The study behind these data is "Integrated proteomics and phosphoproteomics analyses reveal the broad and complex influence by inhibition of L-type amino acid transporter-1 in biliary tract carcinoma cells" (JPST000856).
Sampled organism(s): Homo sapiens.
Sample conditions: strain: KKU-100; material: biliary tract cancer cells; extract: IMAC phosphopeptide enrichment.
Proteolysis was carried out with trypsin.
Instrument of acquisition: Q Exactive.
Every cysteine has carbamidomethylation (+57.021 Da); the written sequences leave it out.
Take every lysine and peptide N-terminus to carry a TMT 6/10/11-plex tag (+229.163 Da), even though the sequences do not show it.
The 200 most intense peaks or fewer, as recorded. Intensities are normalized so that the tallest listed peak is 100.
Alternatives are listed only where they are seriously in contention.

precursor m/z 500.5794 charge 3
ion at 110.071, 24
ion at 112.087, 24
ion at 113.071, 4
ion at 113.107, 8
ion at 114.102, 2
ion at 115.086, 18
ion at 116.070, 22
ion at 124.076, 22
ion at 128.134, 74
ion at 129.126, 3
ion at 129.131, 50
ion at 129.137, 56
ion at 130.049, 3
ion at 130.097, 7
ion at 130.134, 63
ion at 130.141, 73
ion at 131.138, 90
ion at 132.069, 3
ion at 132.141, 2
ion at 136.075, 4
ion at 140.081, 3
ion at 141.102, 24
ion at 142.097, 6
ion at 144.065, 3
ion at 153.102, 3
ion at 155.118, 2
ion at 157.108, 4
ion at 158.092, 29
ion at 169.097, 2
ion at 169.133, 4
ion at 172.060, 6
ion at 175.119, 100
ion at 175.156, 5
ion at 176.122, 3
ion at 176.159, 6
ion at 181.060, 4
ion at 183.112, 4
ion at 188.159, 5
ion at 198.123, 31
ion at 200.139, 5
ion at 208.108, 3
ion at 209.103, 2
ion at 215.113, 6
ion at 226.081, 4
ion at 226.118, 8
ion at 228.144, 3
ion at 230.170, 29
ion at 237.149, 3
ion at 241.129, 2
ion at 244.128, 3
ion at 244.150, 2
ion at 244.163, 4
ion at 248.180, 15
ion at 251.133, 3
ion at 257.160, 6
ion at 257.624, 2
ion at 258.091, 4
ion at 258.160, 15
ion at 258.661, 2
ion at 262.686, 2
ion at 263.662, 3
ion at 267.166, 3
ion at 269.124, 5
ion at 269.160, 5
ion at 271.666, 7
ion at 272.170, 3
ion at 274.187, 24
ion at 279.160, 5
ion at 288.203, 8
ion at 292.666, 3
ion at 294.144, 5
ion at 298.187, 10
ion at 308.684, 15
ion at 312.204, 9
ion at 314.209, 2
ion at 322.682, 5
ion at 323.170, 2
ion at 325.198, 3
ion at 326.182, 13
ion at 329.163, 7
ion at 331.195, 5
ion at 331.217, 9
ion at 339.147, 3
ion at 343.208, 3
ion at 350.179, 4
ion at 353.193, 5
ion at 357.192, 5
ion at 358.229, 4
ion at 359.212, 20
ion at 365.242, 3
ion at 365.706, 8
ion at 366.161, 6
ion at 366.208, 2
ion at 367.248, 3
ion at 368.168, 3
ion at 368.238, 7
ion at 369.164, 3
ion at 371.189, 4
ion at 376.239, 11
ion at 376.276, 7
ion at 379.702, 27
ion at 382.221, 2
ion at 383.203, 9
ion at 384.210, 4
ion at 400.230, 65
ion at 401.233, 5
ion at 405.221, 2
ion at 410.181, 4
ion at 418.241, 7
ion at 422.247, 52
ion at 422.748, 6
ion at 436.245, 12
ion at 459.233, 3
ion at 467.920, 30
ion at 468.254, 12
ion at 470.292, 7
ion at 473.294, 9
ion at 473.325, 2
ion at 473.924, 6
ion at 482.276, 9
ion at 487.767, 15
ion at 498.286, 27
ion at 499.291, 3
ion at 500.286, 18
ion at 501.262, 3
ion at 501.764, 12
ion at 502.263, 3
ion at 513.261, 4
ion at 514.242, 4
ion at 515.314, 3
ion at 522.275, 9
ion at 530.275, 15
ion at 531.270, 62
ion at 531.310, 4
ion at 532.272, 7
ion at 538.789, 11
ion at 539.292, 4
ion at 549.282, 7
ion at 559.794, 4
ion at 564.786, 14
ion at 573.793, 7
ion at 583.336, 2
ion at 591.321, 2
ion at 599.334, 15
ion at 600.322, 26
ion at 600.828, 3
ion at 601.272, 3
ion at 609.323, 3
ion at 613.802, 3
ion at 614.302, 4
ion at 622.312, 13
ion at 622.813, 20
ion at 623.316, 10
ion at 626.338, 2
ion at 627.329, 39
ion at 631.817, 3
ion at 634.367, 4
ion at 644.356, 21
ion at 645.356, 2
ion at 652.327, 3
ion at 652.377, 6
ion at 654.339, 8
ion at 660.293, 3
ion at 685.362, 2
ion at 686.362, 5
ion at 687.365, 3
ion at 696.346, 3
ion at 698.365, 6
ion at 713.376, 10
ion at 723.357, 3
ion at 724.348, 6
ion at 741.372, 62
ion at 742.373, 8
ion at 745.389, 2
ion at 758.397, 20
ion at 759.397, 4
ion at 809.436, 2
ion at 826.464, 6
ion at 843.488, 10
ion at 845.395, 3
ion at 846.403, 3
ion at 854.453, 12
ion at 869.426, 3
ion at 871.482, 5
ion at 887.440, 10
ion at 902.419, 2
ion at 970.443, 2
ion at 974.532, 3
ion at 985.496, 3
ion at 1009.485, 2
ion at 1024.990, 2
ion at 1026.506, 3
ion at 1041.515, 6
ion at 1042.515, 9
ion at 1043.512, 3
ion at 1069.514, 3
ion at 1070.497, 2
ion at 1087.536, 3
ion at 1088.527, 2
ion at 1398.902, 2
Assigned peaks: [(112.09, "imm R-NH3"), (128.13, "reporter ion"), (129.13, "reporter ion"), (129.13, "reporter ion"), (129.14, "reporter ion"), (130.13, "reporter ion"), (130.14, "reporter ion"), (131.14, "reporter ion"), (132.14, "reporter ion isotope"), (157.11, "y1-H2O+"), (158.09, "y1-NH3+"), (175.12, "y1+"), (176.12, "y1+ isotope"), (230.17, "whole tag"), (257.16, "y2-NH3+"), (258.16, "b2++"), (258.66, "b2++ isotope"), (274.19, "y2+"), (322.68, "b3++"), (331.22, "a1+"), (343.21, "y3-H3PO4+"), (359.21, "b1+"), (371.19, "b4-NH3++"), (379.70, "b4++"), (400.23, "y4-H3PO4+"), (401.23, "y4-H3PO4+ isotope"), (436.25, "b5++"), (467.92, "precursor-H3PO4+++"), (468.25, "precursor-H3PO4+++ isotope"), (498.29, "b2-NH3+"), (499.29, "b2-NH3+ isotope"), (515.31, "b2+"), (522.28, "y9-H3PO4++"), (530.28, "b7++"), (531.27, "y5-H3PO4+"), (532.27, "y5-H3PO4+ isotope"), (564.79, "b8-H3PO4++"), (627.33, "b3-NH3+"), (644.36, "b3+"), (645.36, "b3+ isotope"), (741.37, "b4-NH3+"), (742.37, "b4-NH3+ isotope"), (758.40, "b4+"), (759.40, "b4+ isotope"), (843.49, "a5+"), (854.45, "b5-NH3+"), (871.48, "b5+"), (887.44, "y8-H3PO4+"), (985.50, "b6-NH3+"), (1042.52, "b7-NH3+"), (1043.51, "b7-NH3+ isotope")]
Match: ERENLMGS[+79.9663]VR
Estimated confidence: very strong
Modifications: phosphorylation on S8 | Molecular formula: C55[13C]4H104N18[15N]O22PS | Explained intensity: 56% | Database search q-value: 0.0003 | Species: Homo sapiens